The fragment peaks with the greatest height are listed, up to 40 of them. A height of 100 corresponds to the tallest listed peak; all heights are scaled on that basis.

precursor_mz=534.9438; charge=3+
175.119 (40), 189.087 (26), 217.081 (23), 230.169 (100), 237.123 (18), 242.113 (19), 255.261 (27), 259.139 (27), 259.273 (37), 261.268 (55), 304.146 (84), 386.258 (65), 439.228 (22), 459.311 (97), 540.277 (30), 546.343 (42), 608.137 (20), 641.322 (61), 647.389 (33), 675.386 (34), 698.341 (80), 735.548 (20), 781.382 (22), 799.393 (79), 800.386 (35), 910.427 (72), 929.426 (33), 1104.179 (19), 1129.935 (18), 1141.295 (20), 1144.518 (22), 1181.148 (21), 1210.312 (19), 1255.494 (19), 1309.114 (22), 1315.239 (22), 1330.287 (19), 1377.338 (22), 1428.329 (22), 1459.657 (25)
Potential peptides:
* TK(tmt)SEETGTTYTR: 99%
Elemental formula: C64[13C]4H112N17[15N]O26
Precursor mass error: -0.2 ppm
Share of listed intensity explained: 55%
Observed mass: 1601.810 Da
Stretches of unproven order: T1-K2, Y10-T11
Labelled peaks:
mz,ion
175.119,y1
439.228,y3
540.277,y4
641.322,y5
698.341,y6
799.393,y7
1144.518,y10
459.311,b2
546.343,b3
675.386,b4
259.139,y2-NH3
781.382,y7-H2O
910.427,y8-H2O
647.389,a4
189.087,SE-CO internal
217.081,SE internal
230.169,whole tag

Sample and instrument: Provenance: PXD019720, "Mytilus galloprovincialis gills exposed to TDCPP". The sample was obtained from Mytilus galloprovincialis. The sample: run type: fraction series; material: gills; mixed conditions: control, solvent control (acetone) and TDCPP 10 µg/L at 7 and 28 days; extract: high pH reversed-phase peptide fraction; fraction: fraction 1. Proteolysis: trypsin. Instrument: LTQ Orbitrap Elite.